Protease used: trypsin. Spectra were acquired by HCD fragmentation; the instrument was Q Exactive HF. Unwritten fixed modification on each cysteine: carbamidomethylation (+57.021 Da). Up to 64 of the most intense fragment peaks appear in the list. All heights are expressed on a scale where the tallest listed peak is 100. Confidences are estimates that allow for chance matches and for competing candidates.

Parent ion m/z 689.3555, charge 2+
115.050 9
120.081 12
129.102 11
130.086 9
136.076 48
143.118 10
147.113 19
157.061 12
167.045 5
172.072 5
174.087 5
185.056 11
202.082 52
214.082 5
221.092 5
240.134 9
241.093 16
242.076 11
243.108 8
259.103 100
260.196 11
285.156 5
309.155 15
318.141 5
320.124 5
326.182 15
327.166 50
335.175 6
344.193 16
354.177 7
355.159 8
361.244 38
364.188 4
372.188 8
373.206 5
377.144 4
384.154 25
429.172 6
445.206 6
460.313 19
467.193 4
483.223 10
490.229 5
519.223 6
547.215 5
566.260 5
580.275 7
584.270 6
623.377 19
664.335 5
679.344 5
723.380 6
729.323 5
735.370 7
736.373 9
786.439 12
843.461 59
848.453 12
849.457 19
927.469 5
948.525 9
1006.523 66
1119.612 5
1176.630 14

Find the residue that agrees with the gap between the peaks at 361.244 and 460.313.
Spacing 99.069 -> valine (V), residue mass 99.068.

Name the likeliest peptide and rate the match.
1) SNGLYGYYVTLK - 99%

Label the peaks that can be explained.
{"129.10": "y1-H2O", "130.09": "y1-NH3", "136.08": "imm. Y", "147.11": "y1", "172.07": "NG internal", "174.09": "a2", "185.06": "b2-NH3", "202.08": "b2", "221.09": "YG internal", "241.09": "b3-H2O", "242.08": "b3-NH3", "259.10": "b3", "260.20": "y2", "285.16": "NGL internal", "344.19": "a4", "354.18": "b4-H2O", "355.16": "b4-NH3", "361.24": "y3", "364.19": "YVT internal", "372.19": "b4", "384.15": "YGY internal", "460.31": "y4", "483.22": "GYYV internal", "547.22": "YGYY internal", "623.38": "y5", "786.44": "y6", "843.46": "y7", "1006.52": "y8", "1119.61": "y9", "1176.63": "y10"}
Likely interfering peptide: ADNQVLASLEGMK, charge 2, m/z 688.35; its peaks: y3 335.18, b4 429.17, y6 664.34, y7 735.37, y8 848.45